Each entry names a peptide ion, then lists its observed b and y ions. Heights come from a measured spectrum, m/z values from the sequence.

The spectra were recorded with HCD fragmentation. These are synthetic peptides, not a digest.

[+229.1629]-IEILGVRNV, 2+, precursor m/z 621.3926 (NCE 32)
232.129 17 y2
343.254 53 b1
388.230 8 y3
472.297 49 b2
487.299 3 y4
505.832 100 b7(2+)
544.320 19 y5
562.853 41 b8(2+)
585.381 29 b3
657.404 15 y6
698.465 23 b4
755.486 27 b5
770.488 18 y7
854.555 14 b6
899.531 28 y8

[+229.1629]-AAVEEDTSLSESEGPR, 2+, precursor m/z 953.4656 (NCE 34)
175.119 13 y1
272.172 10 y2
301.207 77 b1
329.193 100 y3
372.244 90 b2
458.236 6 y4
471.313 61 b3
545.268 42 y5
600.355 42 b4
674.310 3 y6
729.398 19 b5
761.342 13 y7
844.425 52 b6
874.427 6 y8
945.473 29 b7
961.458 10 y9
1032.505 13 b8
1062.506 48 y10
1145.589 6 b9
1177.533 13 y11
1232.621 6 b10
1306.576 16 y12
1361.663 6 b11
1435.618 16 y13
1534.687 10 y14
1577.738 6 b13
1605.724 10 y15

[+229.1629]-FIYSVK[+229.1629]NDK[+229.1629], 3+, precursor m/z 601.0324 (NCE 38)
376.276 100 y1
377.239 73 b1
481.805 16 y4(2+)
490.323 37 b2
531.340 9 y5(2+)
574.856 22 y6(2+)
598.876 11 b6(2+)
605.346 22 y3
653.386 15 b3
655.897 6 b7(2+)
656.387 37 y7(2+)
712.929 30 y8(2+)
713.411 50 b8(2+)
740.418 10 b4
839.486 6 b5
962.604 4 y4
1061.672 2 y5
1148.704 3 y6
1311.767 2 y7

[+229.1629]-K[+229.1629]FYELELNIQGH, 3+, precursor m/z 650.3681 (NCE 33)
156.077 88 y1
213.098 68 y2
294.218 4 b1(2+)
341.157 10 y3
367.752 4 b2(2+)
449.284 6 b3(2+)
454.241 3 y4
513.805 23 b4(2+)
568.284 2 y5
570.347 20 b5(2+)
587.428 3 b1
634.868 83 b6(2+)
681.368 2 y6
691.410 57 b7(2+)
748.432 100 b8(2+)
804.974 14 b9(2+)
869.003 6 b10(2+)
897.514 5 b11(2+)
1026.602 3 b4
1139.687 2 b5
1268.729 4 b6
1381.813 2 b7
1495.856 2 b8

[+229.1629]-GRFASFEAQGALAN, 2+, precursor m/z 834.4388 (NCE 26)
133.061 4 y1
204.098 5 y2
317.182 3 y3
445.241 3 y5
512.774 3 b7(2+)
548.293 2 b8(2+)
573.299 2 y6
612.322 8 b9(2+)
640.833 10 b10(2+)
644.336 3 y7
661.398 2 b4
676.351 63 b11(2+)
732.893 94 b12(2+)
768.412 100 b13(2+)
895.499 2 b6
1024.541 4 b7
1095.578 3 b8
1223.637 4 b9
1280.658 1 b10
1351.696 3 b11

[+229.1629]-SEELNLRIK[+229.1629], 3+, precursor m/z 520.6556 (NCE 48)
317.202 21 b1
323.234 2 y3(2+)
376.276 73 y1
379.776 6 y4(2+)
436.798 3 y5(2+)
446.245 54 b2
489.360 56 y2
493.340 11 y6(2+)
536.303 9 b7(2+)
557.861 6 y7(2+)
575.287 100 b3
622.382 2 y8(2+)
645.461 1 y3
688.371 31 b4
758.545 1 y4
802.414 31 b5
872.588 2 y5
915.498 9 b6

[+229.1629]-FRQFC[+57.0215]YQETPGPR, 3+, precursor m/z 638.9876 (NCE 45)
165.100 12 y3(2+)
175.119 100 y1
213.627 7 y4(2+)
267.173 18 b2(2+)
272.172 17 y2
329.193 14 y3
377.239 19 b1
404.737 8 b4(2+)
426.246 77 y4
484.752 30 b5(2+)
527.294 40 y5
533.340 38 b2
566.284 17 b6(2+)
630.313 33 b7(2+)
656.336 22 y6
694.835 16 b8(2+)
784.395 23 y7
947.458 24 y8
1107.489 9 y9